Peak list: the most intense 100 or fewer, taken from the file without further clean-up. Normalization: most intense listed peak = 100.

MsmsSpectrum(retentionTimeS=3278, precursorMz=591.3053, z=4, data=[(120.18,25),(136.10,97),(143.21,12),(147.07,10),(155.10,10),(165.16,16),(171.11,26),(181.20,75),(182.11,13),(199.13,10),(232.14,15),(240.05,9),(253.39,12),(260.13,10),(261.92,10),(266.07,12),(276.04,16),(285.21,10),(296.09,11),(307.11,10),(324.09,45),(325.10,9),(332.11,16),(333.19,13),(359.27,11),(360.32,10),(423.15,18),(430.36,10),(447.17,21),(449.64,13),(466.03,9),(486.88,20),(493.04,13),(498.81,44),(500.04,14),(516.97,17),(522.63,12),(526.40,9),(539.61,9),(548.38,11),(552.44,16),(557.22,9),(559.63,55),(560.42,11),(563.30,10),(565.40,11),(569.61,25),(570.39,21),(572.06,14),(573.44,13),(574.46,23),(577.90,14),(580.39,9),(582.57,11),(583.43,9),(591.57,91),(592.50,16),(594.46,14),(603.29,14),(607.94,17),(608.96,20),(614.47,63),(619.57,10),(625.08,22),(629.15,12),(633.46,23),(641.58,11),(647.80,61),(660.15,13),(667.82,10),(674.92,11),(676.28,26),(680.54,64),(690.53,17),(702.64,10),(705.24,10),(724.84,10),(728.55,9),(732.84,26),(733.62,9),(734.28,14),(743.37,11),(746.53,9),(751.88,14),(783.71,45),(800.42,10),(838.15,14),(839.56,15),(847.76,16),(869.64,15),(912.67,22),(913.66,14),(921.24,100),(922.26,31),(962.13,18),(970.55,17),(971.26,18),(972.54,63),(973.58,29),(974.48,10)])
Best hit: YC(+57.02)VVFQTLNHKPELSVNASR 99%
Mods: carbamidomethylation on C2 | Elemental formula: C104H164N30O31S | Monoisotopic mass: 2361.1899 Da | Share of listed intensity explained: 35% | Bonds covered: 10 of 19 | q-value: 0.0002 | Neutral mass: 2361.192 Da
Peak labels:
* 120.18 = imm. F
* 136.10 = imm. Y
* 296.09 = a2
* 324.09 = b2
* 423.15 = b3
* 447.17 = y4
* 614.47 = y16^3
* 619.57 = y11^2
* 633.46 = y6
* 647.80 = y17^3
* 680.54 = y18^3
* 746.53 = y7
* 783.71 = y14^2
* 847.76 = y15^2
* 921.24 = y16^2
* 970.55 = y17^2
* 972.54 = y9
* 973.58 = y9+i

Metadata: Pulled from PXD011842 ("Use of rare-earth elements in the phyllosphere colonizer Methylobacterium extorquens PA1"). Origin (species): Methylorubrum extorquens PA1. Conditions of this sample: strain: PA1; material: bacterial cells; setting: in planta (Arabidopsis thaliana phyllosphere). Enzyme: trypsin. Which instrument and fragmentation? Orbitrap Fusion and HCD. Fragment masses are of low resolution, good to about 0.5 m/z.